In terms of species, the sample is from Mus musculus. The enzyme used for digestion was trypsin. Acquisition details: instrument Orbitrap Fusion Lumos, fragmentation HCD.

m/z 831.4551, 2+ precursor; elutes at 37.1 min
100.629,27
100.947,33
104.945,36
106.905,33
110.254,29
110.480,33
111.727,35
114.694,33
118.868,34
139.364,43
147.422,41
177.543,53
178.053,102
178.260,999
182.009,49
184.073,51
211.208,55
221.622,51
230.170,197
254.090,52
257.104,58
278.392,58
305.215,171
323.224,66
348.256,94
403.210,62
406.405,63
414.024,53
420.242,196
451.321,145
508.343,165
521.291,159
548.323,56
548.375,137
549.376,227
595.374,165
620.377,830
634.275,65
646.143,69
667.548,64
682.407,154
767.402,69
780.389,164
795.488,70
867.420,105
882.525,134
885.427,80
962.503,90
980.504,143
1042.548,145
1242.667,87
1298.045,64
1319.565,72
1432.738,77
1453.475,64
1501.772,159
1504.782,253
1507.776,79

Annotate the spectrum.
y1 +K(tmtpro) (451.321) | y2 +G (508.343) | y3 +S (595.374) | y4 +S (682.407) | y5 +L (795.488) | y6 +S (882.525) | y7 +C(cam) (1042.548) | y9 +TV (1242.667) | b1 +(tmtpro)-D (420.242) | b2 +T (521.291) | b4 +VC(cam) (780.389) | b5 +S (867.420) | b6 +L (980.504) | b6-H2O (962.503) | tag ion (305.215)

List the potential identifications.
{"(tmtpro)-DTVC(cam)SLSSGK(tmtpro)": "99%"}

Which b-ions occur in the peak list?
b1, b2, b4, b5 and b6.